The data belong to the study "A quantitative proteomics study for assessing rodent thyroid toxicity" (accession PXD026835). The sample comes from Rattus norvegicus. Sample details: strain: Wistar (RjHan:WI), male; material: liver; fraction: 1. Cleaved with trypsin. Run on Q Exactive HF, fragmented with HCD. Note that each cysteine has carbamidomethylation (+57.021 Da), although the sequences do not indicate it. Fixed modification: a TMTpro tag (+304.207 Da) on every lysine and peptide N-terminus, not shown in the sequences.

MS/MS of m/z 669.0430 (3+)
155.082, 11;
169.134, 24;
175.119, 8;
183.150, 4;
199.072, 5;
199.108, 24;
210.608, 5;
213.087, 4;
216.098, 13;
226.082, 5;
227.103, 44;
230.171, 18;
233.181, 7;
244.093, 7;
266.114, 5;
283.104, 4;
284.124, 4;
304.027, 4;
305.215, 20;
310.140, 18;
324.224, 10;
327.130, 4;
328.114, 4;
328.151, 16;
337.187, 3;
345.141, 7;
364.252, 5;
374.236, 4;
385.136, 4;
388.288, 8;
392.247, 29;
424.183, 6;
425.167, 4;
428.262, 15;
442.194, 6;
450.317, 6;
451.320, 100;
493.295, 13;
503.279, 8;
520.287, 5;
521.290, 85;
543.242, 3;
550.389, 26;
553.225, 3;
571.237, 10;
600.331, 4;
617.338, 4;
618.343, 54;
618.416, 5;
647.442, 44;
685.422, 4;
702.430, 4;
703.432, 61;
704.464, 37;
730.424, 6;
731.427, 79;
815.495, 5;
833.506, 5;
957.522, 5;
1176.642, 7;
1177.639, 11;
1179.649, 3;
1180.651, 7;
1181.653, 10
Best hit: SEPIPETNEGPVK (99%)
Modifications: only the fixed ones | Theoretical neutral mass: 2004.1025 Da | Precursor mass error: +2.3 ppm | Bond coverage: 11 of 12 | Taxon: Rattus norvegicus | Observed mass: 2004.107 Da
Fragment assignments:
* 155.082 = GP internal
* 199.108 = EP-CO internal
* 216.098 = TN internal
* 226.082 = NE-H2O internal
* 227.103 = EP internal
* 244.093 = NE internal
* 266.114 = EGP-H2O internal
* 284.124 = EGP internal
* 305.215 = cleaved tag
* 310.140 = PET-H2O internal
* 324.224 = y3++
* 327.130 = ETN-H2O internal
* 328.151 = PET internal
* 345.141 = ETN internal
* 364.252 = a1
* 392.247 = b1
* 442.194 = PETN internal
* 451.320 = y1
* 493.295 = a2
* 503.279 = b2-H2O
* 521.290 = b2
* 550.389 = y2
* 571.237 = PETNE internal
* 600.331 = b3-H2O
* 618.343 = b3
* 647.442 = y3
* 703.432 = a4
* 704.464 = y4
* 731.427 = b4
* 815.495 = y5-H2O
* 833.506 = y5
* 957.522 = b6
* 1177.639 = y8